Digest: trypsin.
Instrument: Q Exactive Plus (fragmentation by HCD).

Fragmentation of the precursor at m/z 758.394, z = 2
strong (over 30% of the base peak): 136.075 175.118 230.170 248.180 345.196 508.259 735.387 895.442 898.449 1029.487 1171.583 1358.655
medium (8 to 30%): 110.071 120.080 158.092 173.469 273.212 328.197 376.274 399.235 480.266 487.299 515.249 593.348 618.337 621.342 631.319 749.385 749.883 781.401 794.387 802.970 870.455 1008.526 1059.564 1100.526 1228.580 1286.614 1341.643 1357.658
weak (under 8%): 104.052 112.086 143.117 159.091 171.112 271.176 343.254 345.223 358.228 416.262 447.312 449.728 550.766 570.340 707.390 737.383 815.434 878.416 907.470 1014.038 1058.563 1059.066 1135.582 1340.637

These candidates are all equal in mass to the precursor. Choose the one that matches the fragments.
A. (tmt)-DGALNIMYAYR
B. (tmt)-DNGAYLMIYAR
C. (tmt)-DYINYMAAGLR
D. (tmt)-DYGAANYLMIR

Choose C, (tmt)-DYINYMAAGLR. Count the b and y ions that match: 3 for A, 3 for B, 16 for C and 6 for D.

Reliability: high, 99%
Fragment assignments: 104.052 M immonium; 112.086 R-NH3 immonium; 136.075 Y immonium; 143.117 int(GL-CO); 158.092 y1-NH3; 171.112 int(GL); 175.118 y1; 230.170 intact tag; 271.176 y2-NH3; 328.197 y3-NH3; 345.196 b1; 345.223 y3; 399.235 y4-NH3; 416.262 y4; 480.266 a2; 487.299 y5; 508.259 b2; 593.348 a3; 618.337 y6; 621.342 b3; 707.390 a4; 735.387 b4; 749.385 precursor-H2O++; 749.883 precursor-NH3++; 781.401 y7; 870.455 a5; 878.416 y8-NH3; 895.442 y8; 898.449 b5; 1008.526 y9; 1029.487 b6; 1100.526 b7; 1228.580 b9